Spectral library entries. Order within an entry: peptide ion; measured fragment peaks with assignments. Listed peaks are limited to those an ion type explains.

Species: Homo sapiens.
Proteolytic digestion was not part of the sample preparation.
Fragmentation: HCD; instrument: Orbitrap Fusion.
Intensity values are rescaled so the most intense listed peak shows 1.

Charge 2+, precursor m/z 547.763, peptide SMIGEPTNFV
(84.045, 0.05) [E-H2O immonium],
(86.097, 0.57) [L/I immonium],
(87.056, 0.09) [N immonium],
(102.055, 0.04) [E immonium],
(118.087, 0.21) [y1],
(120.081, 1.00) [F immonium],
(171.114, 0.09) [int(IG)],
(181.098, 0.08) [int(PT-H2O)],
(187.072, 0.04) [int(GE)],
(191.086, 0.30) [a2],
(199.109, 0.06) [int(PT)],
(219.081, 0.34) [b2],
(234.125, 0.09) [int(NF-CO)],
(262.120, 0.04) [int(NF)],
(265.157, 0.16) [y2],
(295.142, 0.09) [int(PTN-H2O)],
(300.158, 0.05) [int(IGE)],
(313.153, 0.14) [int(PTN)],
(332.166, 0.11) [b3],
(379.200, 0.03) [y3],
(389.188, 0.05) [b4],
(460.222, 0.10) [int(PTNF)],
(500.221, 0.08) [b5-H2O],
(518.232, 0.42) [b5],
(560.276, 0.14) [y5-NH3],
(577.303, 0.76) [y5],
(716.334, 0.05) [b7],
(763.368, 0.09) [y7],
(812.368, 0.05) [b8-H2O],
(830.378, 0.27) [b8],
(876.453, 0.07) [y8],
(977.448, 0.19) [b9]
Match confidence: confident

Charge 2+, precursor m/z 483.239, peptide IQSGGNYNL
(84.044, 0.03) [Q-NH3 immonium],
(86.096, 1.00) [L/I immonium],
(87.055, 0.21) [N immonium],
(132.102, 0.23) [y1],
(136.075, 0.85) [Y immonium],
(145.061, 0.03) [int(SG)],
(172.072, 0.03) [int(GN)],
(202.082, 0.03) [int(SGG)],
(225.123, 0.05) [b2-NH3],
(229.093, 0.04) [int(GGN)],
(229.118, 0.08) [y2-NH3],
(242.150, 0.21) [b2],
(246.145, 0.13) [y2],
(250.118, 0.03) [int(NY-CO)],
(278.113, 0.07) [int(NY)],
(316.125, 0.08) [int(SGGN)],
(329.182, 0.06) [b3],
(392.183, 0.04) [y3-NH3],
(443.222, 0.04) [b5],
(474.232, 0.09) [precursor-H2O++],
(474.726, 0.18) [precursor-NH3++],
(539.257, 0.05) [b6-H2O],
(540.242, 0.10) [b6-NH3],
(557.268, 0.26) [b6],
(703.306, 0.04) [b7-NH3],
(707.304, 0.03) [y7-NH3],
(720.331, 0.17) [b7],
(724.327, 0.04) [y7],
(817.350, 0.07) [b8-NH3],
(834.374, 0.20) [b8],
(835.360, 0.32) [y8-NH3]
Match confidence: confident

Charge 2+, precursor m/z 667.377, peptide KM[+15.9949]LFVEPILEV
(102.055, 0.10) [E immonium],
(118.086, 0.14) [y1],
(120.081, 0.14) [F immonium],
(229.118, 0.64) [y2-H2O],
(247.129, 0.19) [y2],
(360.213, 0.19) [y3],
(431.230, 0.10) [b7++],
(453.270, 0.11) [int(EPIL)],
(536.293, 0.15) [b4],
(544.315, 0.19) [b9++],
(570.351, 0.16) [y5],
(608.837, 1.00) [b10++],
(635.358, 0.31) [b5],
(658.372, 0.16) [precursor-H2O++],
(699.393, 0.10) [y6],
(700.405, 0.10) [b6-CH4SO],
(736.408, 0.07) [a6],
(764.401, 0.70) [b6],
(910.541, 0.13) [b8-CH4SO],
(974.538, 0.83) [b8],
(1023.620, 0.14) [b9-CH4SO],
(1087.623, 0.56) [b9]
Match confidence: confident